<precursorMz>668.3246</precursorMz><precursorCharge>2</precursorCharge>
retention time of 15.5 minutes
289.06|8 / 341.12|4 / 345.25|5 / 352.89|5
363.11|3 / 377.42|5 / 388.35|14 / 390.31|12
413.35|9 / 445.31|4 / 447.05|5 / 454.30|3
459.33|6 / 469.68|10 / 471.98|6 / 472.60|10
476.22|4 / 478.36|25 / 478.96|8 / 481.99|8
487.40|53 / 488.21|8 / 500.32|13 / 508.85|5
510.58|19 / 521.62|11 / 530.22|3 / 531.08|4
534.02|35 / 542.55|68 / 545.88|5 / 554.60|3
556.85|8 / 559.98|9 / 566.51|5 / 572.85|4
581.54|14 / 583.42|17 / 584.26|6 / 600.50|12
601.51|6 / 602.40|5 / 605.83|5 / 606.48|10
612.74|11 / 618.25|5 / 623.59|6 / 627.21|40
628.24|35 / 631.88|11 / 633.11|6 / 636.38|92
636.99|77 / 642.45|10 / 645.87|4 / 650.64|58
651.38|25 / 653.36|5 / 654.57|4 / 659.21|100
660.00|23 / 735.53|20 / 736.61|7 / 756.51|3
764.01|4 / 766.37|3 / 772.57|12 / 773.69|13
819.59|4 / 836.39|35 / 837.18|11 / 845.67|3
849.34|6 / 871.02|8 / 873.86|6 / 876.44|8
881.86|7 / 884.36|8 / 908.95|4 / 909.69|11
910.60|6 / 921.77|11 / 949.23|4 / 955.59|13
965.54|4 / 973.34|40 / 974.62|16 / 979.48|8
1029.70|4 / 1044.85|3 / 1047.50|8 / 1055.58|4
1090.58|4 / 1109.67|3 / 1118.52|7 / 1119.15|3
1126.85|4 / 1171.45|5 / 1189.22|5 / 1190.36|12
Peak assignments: 388.35 is y4, 735.53 is y7 +AM[Oxidation]E, 836.39 is y8 +T, 973.34 is y9 +H, 487.40 is y9^2, 363.11 is b3 +AYQ, 500.32 is b4 +H, 1047.50 is b9, 1118.52 is b10 +A, 559.98 is b10^2, 955.59 is y9-H2O, 345.25 is b3-H2O, 583.42 is b5-H2O, 659.21 is parent-H2O^2, 736.61 is y7 M+1
Peptide candidates:
* AYQHTAM[Oxidation]EVAAK 99%
Calculated mass: 1334.6289 Da; Error: +4.3 ppm; Matched intensity: 26%; Backbone bonds with an ion: 6 of 11; From protein: Uncharacterized protein (Tb07.22O10.80, Q57XQ8); Position in protein: 145-156; Protein's organism: Trypanosoma brucei; Precursor neutral mass: 1334.635 Da; Order taken from the database: A1-Q3, A6-E8, A11-K12

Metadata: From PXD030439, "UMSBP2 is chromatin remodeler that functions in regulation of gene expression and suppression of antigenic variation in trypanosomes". This sample is of Trypanosoma brucei origin. Conditions of this sample: material: cell lysate; treatment: affinity pull-down with TbUMSBP2 bait; extract: high-salt eluate, SDS-PAGE gel band, tryptic digest. The sample was digested using trypsin. Recorded with CID fragmentation (instrument: LTQ Orbitrap). Fragment tolerance: 0.5 m/z.